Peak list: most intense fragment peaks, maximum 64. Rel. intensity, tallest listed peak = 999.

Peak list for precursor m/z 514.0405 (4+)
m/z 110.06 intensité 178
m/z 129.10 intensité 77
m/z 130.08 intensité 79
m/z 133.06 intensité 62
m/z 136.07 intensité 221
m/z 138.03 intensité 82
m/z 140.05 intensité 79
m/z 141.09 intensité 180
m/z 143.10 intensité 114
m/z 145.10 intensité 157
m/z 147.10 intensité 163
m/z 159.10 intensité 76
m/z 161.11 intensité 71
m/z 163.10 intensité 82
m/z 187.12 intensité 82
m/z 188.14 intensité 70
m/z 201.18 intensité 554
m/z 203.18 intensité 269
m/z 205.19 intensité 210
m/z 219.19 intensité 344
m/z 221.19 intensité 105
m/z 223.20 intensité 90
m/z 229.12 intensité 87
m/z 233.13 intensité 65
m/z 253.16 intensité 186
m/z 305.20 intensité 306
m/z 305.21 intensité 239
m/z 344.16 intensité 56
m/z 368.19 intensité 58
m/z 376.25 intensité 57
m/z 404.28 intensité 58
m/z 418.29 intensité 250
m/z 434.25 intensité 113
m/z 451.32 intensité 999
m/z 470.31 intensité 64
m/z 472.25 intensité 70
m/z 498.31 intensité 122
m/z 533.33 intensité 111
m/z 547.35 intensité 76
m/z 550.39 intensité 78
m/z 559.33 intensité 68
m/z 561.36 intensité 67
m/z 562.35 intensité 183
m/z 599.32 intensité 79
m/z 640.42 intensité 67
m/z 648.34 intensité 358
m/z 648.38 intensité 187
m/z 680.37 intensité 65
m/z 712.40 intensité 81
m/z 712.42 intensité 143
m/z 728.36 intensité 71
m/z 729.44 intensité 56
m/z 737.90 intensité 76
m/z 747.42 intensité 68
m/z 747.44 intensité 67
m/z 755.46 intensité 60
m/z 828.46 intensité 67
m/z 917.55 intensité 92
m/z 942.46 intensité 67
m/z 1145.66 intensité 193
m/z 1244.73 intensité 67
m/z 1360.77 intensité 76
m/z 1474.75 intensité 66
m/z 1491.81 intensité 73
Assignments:
m/z 451.32: y1 +K[+304.2054]
m/z 418.29: b1 +[+304.2054]-I
m/z 533.33: b2 +N[+0.9840]
m/z 648.34: b3 +D
m/z 917.55: b5 +IR
m/z 1145.66: b7 +VE
m/z 1244.73: b8 +V
m/z 680.37: b9^2 +D
m/z 1474.75: b10 +D
m/z 737.90: b10^2
m/z 562.35: y2-NH3
Call: [+304.2054]-IN[+0.9840]DIRVEVDDQK[+304.2054]
How sure: very strong, 99%
Chemical formula: C74[13C]14H149N23[15N]2O30 | Calculated monoisotopic mass: 2052.1313 Da | Precursor error: +0.8 ppm | Share of listed intensity explained: 28% | Bond coverage: 9 of 11 | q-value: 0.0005 | Order taken from the database: I4-R5, V6-E7

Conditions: Material from Arachis hypogaea was analysed. Sample conditions: run type: fraction series; material: shell; extract: high-pH reversed-phase peptide fraction; itraq channels: mixed treatment conditions. The proteins were cleaved with trypsin. Data acquired on TripleTOF 5600.